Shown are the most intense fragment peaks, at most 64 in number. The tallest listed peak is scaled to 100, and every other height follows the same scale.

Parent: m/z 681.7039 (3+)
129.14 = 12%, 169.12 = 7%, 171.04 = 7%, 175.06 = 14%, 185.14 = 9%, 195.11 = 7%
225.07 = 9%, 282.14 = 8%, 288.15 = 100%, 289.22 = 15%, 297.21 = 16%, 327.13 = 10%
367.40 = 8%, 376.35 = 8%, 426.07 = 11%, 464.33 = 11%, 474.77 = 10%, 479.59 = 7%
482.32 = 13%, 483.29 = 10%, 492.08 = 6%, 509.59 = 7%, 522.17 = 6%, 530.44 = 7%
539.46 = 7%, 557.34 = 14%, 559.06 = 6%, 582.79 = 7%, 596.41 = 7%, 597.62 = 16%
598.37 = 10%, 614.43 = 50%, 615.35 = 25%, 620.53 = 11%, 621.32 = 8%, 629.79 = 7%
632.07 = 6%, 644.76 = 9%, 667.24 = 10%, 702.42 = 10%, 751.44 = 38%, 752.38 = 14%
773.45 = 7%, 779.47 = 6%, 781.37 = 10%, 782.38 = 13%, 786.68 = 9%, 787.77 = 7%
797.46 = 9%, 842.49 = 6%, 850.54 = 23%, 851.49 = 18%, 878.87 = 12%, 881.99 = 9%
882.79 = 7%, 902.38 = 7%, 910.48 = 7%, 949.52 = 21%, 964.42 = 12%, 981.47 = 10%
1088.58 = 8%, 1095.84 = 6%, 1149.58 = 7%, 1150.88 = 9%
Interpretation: [+42.0106]-AAPAKGENLSLVVHGPGDIR
Conf.: very likely, 95%
Could also be: n/a
Modified residues: acetylation on the N-terminus
Elemental formula: C89H147N27O28
Calculated mass: 2042.0909 Da
Precursor mass error: -0.5 ppm
Explained intensity: 57%
Cleavages seen: 14 of 19
Stretches of unproven order: A1-A2, A4-K5, G6-E7, P16-D18
Peaks accounted for:
* 288.15 = y2
* 614.43 = y6
* 751.44 = y7
* 615.35 = y6 M+1
* 850.54 = y8
* 949.52 = y9
* 597.62 = b12²⁺
* 175.06 = y1
* 752.38 = y7 M+1
* 557.34 = y5
* 482.32 = b10-H2O²⁺
* 782.38 = y15²⁺
* 964.42 = b10-NH3
* 878.87 = b18²⁺
* 464.33 = b5-NH3
* 620.53 = y18³⁺
* 981.47 = b10
* 781.37 = b8
* 667.24 = b7
* 185.14 = b2
* 376.35 = y7²⁺
* 282.14 = b3
* 1149.58 = y11
* 632.07 = y12²⁺

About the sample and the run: The sample analysed here came from Mus musculus. Sample conditions: strain: iRin37-WT (rat insulinoma cell line); material: cells, immunoprecipitated Cx37 gel band; genotype: doxycycline-inducible wild type Cx37; time: 24 h doxycycline induction; extract: Cx37 immunoprecipitation, in-gel trypsin digest. The measurements were made on Orbitrap Fusion Lumos. MS2 resolution: low (0.5 m/z tolerance).